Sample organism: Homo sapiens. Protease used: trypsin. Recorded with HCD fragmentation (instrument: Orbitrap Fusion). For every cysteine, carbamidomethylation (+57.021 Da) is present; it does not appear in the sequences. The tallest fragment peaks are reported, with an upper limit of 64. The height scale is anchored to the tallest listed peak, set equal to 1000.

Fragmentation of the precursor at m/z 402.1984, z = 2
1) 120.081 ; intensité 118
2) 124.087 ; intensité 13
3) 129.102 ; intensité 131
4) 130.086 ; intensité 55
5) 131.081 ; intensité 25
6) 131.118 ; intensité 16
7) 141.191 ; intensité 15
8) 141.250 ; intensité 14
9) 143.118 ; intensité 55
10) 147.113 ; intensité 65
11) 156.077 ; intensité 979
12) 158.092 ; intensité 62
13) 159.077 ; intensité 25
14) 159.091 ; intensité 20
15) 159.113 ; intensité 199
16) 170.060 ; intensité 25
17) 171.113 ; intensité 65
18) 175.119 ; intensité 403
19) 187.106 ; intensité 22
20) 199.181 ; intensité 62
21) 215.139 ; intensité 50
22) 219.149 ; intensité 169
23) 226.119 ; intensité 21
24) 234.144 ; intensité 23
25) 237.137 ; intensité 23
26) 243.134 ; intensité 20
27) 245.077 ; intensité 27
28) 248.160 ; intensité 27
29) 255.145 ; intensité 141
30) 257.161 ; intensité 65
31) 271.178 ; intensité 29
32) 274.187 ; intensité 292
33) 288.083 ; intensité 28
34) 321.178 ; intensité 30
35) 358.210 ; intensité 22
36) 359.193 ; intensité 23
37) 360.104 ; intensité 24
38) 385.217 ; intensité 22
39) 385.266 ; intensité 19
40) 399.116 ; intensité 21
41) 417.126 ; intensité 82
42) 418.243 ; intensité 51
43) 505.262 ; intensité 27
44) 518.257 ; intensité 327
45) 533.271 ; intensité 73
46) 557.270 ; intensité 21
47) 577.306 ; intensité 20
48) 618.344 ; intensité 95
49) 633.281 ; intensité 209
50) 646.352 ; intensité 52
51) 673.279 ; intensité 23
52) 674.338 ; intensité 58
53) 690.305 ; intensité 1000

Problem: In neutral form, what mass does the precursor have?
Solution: 802.382 Da, found by subtracting 1.00728 from the m/z and multiplying the difference by 2.

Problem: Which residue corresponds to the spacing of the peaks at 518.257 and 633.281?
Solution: Gap 115.024: aspartate (D), residue mass 115.027.

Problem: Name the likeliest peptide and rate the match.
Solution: LGDDEVR
Confidence: 0.99

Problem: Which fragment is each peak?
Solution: a2+ = 143.118, y1-NH3+ = 158.092, b2+ = 171.113, y1+ = 175.119, int DE = 245.077, y2-NH3+ = 257.161, y2+ = 274.187, int GDD = 288.083, int DDE = 360.104, y3-H2O+ = 385.217, int GDDE = 417.126, y4+ = 518.257, y5+ = 633.281, y6-NH3+ = 673.279, y6+ = 690.305

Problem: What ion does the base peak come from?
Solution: m/z: 690.305 | Ion: y6+ | Description: the last 6 residues (GDDEVR), charge 1+